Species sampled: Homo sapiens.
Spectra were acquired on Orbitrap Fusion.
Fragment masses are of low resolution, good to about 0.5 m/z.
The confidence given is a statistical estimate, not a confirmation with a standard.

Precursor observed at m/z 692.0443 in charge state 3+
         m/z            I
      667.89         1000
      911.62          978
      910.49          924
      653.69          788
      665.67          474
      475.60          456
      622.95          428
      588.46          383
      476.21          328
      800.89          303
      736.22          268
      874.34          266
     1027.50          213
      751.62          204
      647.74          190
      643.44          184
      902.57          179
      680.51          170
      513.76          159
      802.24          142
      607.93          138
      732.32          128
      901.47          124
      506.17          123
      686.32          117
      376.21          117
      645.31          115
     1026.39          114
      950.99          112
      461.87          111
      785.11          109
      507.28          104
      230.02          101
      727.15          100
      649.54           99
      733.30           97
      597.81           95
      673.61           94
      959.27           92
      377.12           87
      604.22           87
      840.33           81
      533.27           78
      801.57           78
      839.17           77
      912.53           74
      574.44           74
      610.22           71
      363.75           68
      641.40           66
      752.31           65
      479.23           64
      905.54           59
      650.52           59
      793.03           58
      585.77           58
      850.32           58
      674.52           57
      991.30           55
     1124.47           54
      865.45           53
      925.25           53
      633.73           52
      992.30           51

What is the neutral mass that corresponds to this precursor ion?
The m/z less the proton mass (1.00728), all multiplied by 3, is 2073.111 Da.

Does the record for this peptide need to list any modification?
Yes, modified as follows: a TMT 6/10/11-plex tag on the N-terminus, a TMT 6/10/11-plex tag on K4, phosphorylation on S7 and a TMT 6/10/11-plex tag on K11.

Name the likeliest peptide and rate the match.
[+229.1629]-FESK[+229.1629]PQS[+79.9663]QEVK[+229.1629]
Confidence: almost certain, 98%

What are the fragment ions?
{"376.21": "y1+", "476.21": "b4++", "506.17": "b2+", "588.46": "b6++", "604.22": "y3+", "622.95": "b7-H3PO4++", "686.32": "p-H2O+++", "732.32": "y4+", "736.22": "b8++ or y9-H3PO4++", "751.62": "b9-H3PO4++", "785.11": "y9++", "800.89": "b10-H3PO4++ or b9++", "1027.50": "y6+", "1124.47": "y7+"}

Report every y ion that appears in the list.
y1, y3, y4, y6, y7 and y9.

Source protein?
Myosin light chain kinase, smooth muscle (MYLK, Q15746), residues 416 to 426.